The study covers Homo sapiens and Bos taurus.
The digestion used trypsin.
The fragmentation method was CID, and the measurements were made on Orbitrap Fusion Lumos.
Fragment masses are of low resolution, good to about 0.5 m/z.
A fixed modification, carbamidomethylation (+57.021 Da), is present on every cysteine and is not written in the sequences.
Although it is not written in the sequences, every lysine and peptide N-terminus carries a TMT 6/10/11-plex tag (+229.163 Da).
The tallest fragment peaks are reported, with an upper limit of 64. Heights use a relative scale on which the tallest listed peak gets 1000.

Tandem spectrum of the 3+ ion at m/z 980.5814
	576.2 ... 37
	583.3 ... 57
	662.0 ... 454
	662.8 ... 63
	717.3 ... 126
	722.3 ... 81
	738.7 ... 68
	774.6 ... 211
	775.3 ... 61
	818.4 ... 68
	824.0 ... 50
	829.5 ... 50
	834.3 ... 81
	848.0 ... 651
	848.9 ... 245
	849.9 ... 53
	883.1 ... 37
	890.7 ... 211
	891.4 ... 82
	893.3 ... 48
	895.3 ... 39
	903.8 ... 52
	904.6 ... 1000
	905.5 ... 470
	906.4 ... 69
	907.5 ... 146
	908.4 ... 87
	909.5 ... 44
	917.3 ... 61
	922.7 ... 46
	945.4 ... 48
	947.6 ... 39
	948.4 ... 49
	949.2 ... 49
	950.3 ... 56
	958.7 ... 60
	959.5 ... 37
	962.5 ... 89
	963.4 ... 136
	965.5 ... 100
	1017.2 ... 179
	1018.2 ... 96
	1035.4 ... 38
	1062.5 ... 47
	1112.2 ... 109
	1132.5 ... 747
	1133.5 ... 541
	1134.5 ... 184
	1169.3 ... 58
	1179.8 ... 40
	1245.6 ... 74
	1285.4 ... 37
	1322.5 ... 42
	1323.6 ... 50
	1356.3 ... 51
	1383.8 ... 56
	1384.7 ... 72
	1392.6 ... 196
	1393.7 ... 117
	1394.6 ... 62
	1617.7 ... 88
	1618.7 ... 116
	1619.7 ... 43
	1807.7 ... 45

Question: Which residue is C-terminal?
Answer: Arginine, i.e. R.

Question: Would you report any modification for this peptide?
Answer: No modification to report.

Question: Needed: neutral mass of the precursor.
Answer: 2938.722 Da. Working: subtract the proton mass 1.00728 from the m/z, then multiply by 3.

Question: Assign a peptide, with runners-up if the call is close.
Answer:
1. TCLITFKPGAFIPGAPVQPVVLR (0.99)

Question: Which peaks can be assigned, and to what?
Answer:
| m/z | ion |
|---|---|
| 583.3 | y_5 |
| 907.5 | y_8 |
| 1035.4 | y_10 |
| 1132.5 | y_11 |
| 1245.6 | y_12 |
| 1392.6 | y_13 |
| 1617.7 | y_16 |
| 1112.2 | y_19++ |
| 717.3 | b_4 |
| 818.4 | b_5 |
| 965.5 | b_6 |
| 1322.5 | b_7 |
| 662.0 | b_7++ |
| 774.6 | b_10++ |
| 848.0 | b_11++ |
| 904.6 | b_12++ |
| 1017.2 | b_15++ |
| 576.2 | a_3 |
| 908.4 | y_8 M+1 |
| 1133.5 | y_11 M+1 |
| 1393.7 | y_13 M+1 |

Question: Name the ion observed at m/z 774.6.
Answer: That's b_10++ at m/z 774.6, in other words the first 10 residues (TCLITFKPGA), charge 2+.